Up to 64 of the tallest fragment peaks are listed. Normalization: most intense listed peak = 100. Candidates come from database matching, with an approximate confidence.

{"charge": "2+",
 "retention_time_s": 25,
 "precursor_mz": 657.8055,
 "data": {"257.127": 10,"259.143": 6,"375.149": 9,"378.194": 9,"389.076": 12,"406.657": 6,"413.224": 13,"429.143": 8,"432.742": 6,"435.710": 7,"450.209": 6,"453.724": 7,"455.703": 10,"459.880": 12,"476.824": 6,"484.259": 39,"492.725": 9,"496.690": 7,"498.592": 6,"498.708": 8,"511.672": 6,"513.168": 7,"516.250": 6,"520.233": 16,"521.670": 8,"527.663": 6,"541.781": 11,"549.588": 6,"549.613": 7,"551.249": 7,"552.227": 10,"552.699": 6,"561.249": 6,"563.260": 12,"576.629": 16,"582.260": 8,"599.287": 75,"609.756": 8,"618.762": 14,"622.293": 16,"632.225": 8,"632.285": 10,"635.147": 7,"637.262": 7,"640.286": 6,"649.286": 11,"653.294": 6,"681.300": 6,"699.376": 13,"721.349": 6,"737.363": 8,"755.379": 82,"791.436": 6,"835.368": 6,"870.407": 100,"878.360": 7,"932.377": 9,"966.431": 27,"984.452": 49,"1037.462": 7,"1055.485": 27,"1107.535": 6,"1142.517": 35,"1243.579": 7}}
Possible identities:
- ATSANDGVDATHR, probability 99%
PTMs: none
Elemental formula: C51H83N19O22
Monoisotopic mass: 1313.5960 Da
Precursor mass error: +0.3 ppm
Intensity explained: 60%
Precursor neutral mass: 1313.596 Da
Annotated peaks: 378.194 is y7 2+, 413.224 is y3, 435.710 is y8 2+, 484.259 is y4, 492.725 is y9 2+, 563.260 is y11-NH3 2+, 582.260 is y5-NH3, 599.287 is y5, 622.293 is y12 2+, 649.286 is precursor-NH3 2+, 737.363 is y7-H2O, 755.379 is y7, 870.407 is y8, 966.431 is y9-H2O, 984.452 is y9, 1037.462 is y10-H2O, 1055.485 is y10, 1142.517 is y11, 1243.579 is y12

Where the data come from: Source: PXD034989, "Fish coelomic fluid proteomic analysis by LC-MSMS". The protease here was trypsin. The measurements were made on timsTOF Pro.